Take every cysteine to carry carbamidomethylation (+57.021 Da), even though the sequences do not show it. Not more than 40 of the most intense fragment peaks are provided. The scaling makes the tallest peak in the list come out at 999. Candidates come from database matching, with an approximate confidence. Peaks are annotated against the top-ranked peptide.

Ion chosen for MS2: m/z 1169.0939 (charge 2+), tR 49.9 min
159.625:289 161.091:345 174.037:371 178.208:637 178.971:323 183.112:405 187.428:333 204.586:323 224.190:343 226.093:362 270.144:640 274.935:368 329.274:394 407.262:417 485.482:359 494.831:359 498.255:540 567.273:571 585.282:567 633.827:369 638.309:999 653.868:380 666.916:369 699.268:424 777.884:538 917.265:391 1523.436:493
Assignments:
407.26 y3
183.11 b2
270.14 b3
498.26 b5
585.28 b6
567.27 b6-H2O
638.31 b7-H2O
What it could be: {"(+26.02)-VGSLDSAIKNEIANDFETFLK": "about even, 40%", "something unlisted": "about even, 60%"}

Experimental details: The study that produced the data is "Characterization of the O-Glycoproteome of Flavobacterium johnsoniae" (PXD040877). The sample analysed here came from Flavobacterium johnsoniae UW101. Sample conditions: strain: UW101; material: soluble fraction; extract: SDS-PAGE gel bands, trypsin digest. Digestion: trypsin. MS/MS acquired on Orbitrap Fusion Lumos.